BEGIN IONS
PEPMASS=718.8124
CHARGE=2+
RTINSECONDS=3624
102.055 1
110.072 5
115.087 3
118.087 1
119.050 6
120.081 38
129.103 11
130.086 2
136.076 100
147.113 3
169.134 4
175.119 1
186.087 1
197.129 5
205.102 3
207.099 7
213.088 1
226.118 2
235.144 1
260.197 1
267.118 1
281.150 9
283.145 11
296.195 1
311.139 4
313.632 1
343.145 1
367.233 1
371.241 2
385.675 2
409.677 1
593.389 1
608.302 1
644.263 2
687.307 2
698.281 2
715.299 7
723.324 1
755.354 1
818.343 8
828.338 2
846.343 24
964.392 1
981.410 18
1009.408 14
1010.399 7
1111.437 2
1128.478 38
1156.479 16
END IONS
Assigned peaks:
m/z 118.087: y1 +V
m/z 281.150: y2 +Y
m/z 644.263: b5
m/z 715.299: b6 +A
m/z 846.343: b7 +M
m/z 1009.408: b8 +Y
m/z 1156.479: b9 +F
m/z 313.632: b5-H2O^2
m/z 698.281: b6-NH3
m/z 828.338: b7-H2O
m/z 102.055: a1
m/z 687.307: a6
m/z 818.343: a7
m/z 981.410: a8
m/z 1128.478: a9
m/z 186.087: internal NA
m/z 283.145: internal YF-CO
m/z 311.139: internal YF
m/z 120.081: imm(F)
m/z 136.076: imm(Y)
Match: EEDRNAMYFYV
Confidence: firm, 99%
PTMs: none; Formula: C64H89N15O21S; Calculated monoisotopic mass: 1435.6078 Da; Bond coverage: 6 of 10; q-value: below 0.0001; Observed mass: 1435.610 Da

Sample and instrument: Sample details: material: cell pellet. For digestion, trypsin was used. Instrument for these spectra: Q Exactive.